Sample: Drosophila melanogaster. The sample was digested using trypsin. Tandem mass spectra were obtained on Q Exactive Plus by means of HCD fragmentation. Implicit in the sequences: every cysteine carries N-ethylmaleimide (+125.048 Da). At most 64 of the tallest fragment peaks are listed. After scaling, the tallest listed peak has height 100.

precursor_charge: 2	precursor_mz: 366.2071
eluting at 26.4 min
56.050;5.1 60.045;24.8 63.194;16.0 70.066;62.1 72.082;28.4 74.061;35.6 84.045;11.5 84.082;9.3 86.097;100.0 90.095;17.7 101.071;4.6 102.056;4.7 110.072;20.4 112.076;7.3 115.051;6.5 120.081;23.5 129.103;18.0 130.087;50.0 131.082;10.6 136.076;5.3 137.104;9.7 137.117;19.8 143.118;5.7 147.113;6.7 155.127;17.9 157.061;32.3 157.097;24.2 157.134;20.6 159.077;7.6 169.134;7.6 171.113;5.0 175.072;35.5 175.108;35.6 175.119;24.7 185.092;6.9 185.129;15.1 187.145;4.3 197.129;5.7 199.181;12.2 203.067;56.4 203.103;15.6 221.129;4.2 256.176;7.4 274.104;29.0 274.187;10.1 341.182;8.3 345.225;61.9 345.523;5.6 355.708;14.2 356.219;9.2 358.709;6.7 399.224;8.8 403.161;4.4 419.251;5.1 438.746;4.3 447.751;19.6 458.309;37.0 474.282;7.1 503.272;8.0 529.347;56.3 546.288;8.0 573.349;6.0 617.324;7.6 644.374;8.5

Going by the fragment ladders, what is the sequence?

Precursor m/z 366.2071, charge 2+, neutral mass 730.400 Da.

In the y series, reading runs from the C-terminus and begins at water plus a proton (19.018):
y1 175.119: +156.101 = R
y2 274.187: +99.068 = V
y3 345.225: +71.038 = A
y4 458.309: +113.084 = L/I
y5 529.347: +71.038 = A
y6 644.374: +115.027 = D
Intact peptide (MH+) less the final y ion: 87.03 = S

b ions: N-terminus first, starting mass one proton (1.007):
b2 203.067: +202.060 = a mass that would fit A + M, or D + S
b3 274.104: +71.037 = A

Peptide: SDALAVR | calculated mass: 730.397 Da. These steps cannot tell L from I.

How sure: 99%
Assignments:
ion	m/z
a(1)	60.045
immonium V	72.082
immonium L/I	86.097
int(AV-28)	143.118
int(AL-28)	157.134
int(AV)	171.113
a(2)	175.072
y(1)	175.119
int(AL)	185.129
b(2)	203.067
y(2)-18	256.176
b(3)	274.104
y(2)	274.187
y(3)	345.225
y(4)	458.309
y(5)	529.347
y(6)	644.374